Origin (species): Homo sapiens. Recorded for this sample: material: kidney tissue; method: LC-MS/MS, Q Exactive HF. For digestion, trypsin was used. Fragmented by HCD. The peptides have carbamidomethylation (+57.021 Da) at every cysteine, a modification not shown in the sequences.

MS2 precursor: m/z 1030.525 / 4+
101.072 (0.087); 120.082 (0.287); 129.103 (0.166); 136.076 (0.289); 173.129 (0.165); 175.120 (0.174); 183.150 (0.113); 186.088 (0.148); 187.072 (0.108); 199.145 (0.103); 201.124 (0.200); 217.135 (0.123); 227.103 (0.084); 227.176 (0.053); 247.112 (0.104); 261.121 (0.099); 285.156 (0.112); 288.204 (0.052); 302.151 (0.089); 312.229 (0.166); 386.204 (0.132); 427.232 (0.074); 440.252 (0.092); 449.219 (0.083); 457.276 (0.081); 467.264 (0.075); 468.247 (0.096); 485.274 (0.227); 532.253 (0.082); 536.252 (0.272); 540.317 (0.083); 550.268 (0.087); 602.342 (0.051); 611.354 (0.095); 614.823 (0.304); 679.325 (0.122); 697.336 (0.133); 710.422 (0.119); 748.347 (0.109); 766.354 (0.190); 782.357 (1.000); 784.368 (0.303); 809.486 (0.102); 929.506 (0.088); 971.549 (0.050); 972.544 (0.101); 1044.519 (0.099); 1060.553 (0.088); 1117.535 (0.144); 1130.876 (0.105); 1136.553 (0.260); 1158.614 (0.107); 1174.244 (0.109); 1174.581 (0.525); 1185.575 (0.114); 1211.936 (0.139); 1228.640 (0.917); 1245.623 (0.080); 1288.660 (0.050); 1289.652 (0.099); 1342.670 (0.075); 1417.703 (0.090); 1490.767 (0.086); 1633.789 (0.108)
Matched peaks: y1 +R 175.120; y2 +I 288.204; y9 1060.553; y10 +N 1174.581; y21++ 1185.575; y32+++ 1117.535; y33+++ +G 1136.553; y34+++ +L 1174.244; y35+++ +I 1211.936; b2 +SL 201.124; b4 +AN 386.204; b5 +V 485.274; b5-H2O 467.264; b5-NH3 468.247; b22-H2O++ 1044.519; b28-H2O++ 1342.670; a2 173.129; a5 457.276; internal-AGG 186.088; internal-ANV 285.156; imm Y 136.076
Assignment: SLANVILGGYGTTSTAGGKPMEISGTHTEINLDNAIDMIR as its M+1 isotope
Match confidence: 80%
Alternatives: SLANVILGGYGTTSTAGGKPMEISGTHTEIN(deam)LDNAIDMIR (10%)
Taxon: Homo sapiens
Observed mass: 4118.071 Da (M+1 peak)